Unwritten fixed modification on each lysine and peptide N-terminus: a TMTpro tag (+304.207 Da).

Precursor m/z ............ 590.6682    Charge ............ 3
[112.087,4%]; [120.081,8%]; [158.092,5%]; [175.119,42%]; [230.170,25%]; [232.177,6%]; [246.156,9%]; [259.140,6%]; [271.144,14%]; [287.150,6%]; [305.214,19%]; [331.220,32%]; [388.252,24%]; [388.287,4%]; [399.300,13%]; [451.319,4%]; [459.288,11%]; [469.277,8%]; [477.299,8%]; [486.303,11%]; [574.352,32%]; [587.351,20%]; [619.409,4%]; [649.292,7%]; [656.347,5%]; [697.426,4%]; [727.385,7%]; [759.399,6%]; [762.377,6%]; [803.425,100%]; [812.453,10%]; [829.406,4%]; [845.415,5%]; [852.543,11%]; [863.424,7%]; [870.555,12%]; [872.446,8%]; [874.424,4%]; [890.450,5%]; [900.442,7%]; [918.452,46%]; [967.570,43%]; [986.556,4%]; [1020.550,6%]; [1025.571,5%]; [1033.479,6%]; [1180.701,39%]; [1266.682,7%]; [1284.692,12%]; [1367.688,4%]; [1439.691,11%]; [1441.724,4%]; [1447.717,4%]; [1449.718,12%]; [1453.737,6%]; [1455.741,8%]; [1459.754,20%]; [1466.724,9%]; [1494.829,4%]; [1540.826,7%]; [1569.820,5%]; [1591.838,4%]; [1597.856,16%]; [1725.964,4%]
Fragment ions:
- y1+, 175.119
- y4+, 486.303
- y5+, 587.351
- y7+, 803.425
- y8+, 918.452
- y9+, 1033.479
- b2+, 852.543
- b3+, 967.570
- b6+, 1284.692
- b8+, 1494.829
- y1-NH3+, 158.092
- y2-NH3+, 259.140
- y4-NH3+, 469.277
- y8-H2O+, 900.442
- b6-H2O+, 1266.682
- R-NH3 immonium, 112.087
- tag ion, 305.214
Peptide matches:
  KDN[Deamidated]SETPLTR 0.99
Calculated monoisotopic mass: 1768.9816 Da
Intensity explained: 43%
Backbone bonds with an ion: 7 of 9
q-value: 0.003
Observed mass: 1768.983 Da
Stretches of unproven order: S4-E5, P7-L8

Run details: The origin of the sample is Mus musculus. The peptides result from digestion with trypsin. Data were collected on Orbitrap Fusion Lumos.